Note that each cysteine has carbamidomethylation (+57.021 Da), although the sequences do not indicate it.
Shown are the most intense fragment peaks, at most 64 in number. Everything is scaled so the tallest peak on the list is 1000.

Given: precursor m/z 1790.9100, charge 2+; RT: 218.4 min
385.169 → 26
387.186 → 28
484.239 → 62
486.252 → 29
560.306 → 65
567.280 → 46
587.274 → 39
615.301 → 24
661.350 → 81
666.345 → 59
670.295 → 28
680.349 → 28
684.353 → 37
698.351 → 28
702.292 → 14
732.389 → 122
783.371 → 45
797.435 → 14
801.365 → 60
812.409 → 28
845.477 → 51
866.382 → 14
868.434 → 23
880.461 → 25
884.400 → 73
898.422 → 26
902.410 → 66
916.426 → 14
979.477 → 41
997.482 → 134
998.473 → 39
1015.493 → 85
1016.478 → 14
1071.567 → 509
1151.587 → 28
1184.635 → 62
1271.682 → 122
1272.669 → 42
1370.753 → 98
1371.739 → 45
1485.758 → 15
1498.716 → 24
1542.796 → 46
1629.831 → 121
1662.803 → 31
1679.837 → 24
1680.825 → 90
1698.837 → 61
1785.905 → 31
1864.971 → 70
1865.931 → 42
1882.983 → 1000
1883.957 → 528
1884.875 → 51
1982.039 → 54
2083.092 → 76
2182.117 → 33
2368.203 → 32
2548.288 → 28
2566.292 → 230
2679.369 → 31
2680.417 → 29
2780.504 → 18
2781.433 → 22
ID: GEETGIDVTLPTGEVTVPGVSGDVSLPEIATGGLEGK
How sure: very strong, 99%
Molecular formula: C154H254N38O59
Intensity explained: 74%
Protein: Neuroblast differentiation-associated protein AHNAK (AHNAK, Q09666)
Position in protein: 446-482
Observed mass: 3579.805 Da
Fragment ions:
m/z 385.169: internal-PTGE
m/z 387.186: internal-TGID
m/z 484.239: internal-PTGEV
m/z 486.252: y5-NH3+
m/z 560.306: y6+
m/z 587.274: b6+
m/z 661.350: y7+
m/z 702.292: b7+
m/z 732.389: y8+
m/z 801.365: b8+
m/z 845.477: y9+
m/z 884.400: b9-H2O+
m/z 902.410: b9+
m/z 997.482: b10-H2O+
m/z 1015.493: b10+
m/z 1071.567: y11+
m/z 1184.635: y12+
m/z 1271.682: y13+
m/z 1370.753: y14+
m/z 1485.758: y15+
m/z 1498.716: b15+
m/z 1542.796: y16+
m/z 1629.831: y17+
m/z 1680.825: b17-H2O+
m/z 1698.837: b17+
m/z 1785.905: y19+
m/z 1864.971: y20-H2O+
m/z 1865.931: y20-NH3+
m/z 1882.983: y20+
m/z 1982.039: y21+
m/z 2083.092: y22+
m/z 2182.117: y23+
m/z 2368.203: y25+
m/z 2548.288: y27-H2O+
m/z 2566.292: y27+
m/z 2679.369: y28+
m/z 2780.504: y29+

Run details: Species sampled: Homo sapiens. The sample was digested using trypsin. How were the ions fragmented? By HCD.